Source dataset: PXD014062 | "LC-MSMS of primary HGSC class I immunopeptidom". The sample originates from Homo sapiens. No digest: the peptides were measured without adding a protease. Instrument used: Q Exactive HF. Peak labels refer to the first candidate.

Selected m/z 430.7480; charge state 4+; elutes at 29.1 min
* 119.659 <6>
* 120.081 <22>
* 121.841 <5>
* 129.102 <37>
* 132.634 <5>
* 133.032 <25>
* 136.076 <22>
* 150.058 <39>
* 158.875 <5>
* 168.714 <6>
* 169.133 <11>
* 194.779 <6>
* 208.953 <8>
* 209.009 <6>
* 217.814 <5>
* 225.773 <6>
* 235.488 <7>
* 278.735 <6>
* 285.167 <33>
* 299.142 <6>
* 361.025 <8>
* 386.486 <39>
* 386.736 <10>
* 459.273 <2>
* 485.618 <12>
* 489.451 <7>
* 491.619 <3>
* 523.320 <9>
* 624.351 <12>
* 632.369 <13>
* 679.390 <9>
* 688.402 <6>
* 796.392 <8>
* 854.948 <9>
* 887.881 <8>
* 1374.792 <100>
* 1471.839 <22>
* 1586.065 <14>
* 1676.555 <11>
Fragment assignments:
150.058	y1
285.167	b2
459.273	b7^2
523.320	b8^2
1374.792	b11
1471.839	b12
679.390	b11-NH3^2
136.076	Imm-Y
Putative IDs:
  RQYSLRIKSNKPVM, 90%
Modifications: none | Formula: C75H130N24O20S | Error: +0.9 ppm | Explained intensity: 41% | Backbone bonds with an ion: 6 of 13 | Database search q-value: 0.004 | From protein: Pleckstrin homology domain-containing family G member 3 (PLEKHG3, A1L390) | Organism: Homo sapiens | Neutral mass: 1718.963 Da | Residues whose order the peaks leave open: R1-Q2, Y3-I7, S9-K11